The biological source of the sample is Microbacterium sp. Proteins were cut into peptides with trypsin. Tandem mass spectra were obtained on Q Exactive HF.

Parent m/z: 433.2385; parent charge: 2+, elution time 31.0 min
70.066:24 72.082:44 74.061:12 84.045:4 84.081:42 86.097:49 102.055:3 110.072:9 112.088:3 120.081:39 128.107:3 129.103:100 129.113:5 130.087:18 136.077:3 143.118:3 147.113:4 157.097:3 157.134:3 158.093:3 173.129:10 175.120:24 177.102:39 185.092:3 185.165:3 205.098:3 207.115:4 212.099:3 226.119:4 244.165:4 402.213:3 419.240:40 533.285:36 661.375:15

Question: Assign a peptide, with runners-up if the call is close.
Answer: GFKNPFR
Reliability: very likely

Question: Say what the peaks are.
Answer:
70.07	P immonium
84.08	K-NH3 immonium
112.09	R-NH3 immonium
120.08	F immonium
129.11	R immonium
158.09	y(1)-NH3
175.12	y(1)
177.10	a(2)
205.10	b(2)
402.21	y(3)-NH3
419.24	y(3)
533.29	y(4)
661.38	y(5)

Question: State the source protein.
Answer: Large ribosomal subunit protein uL15 (rplO, A0A2T7WQU0, Microbacterium testaceum), residues 98 to 104 (shared; other genes: 1).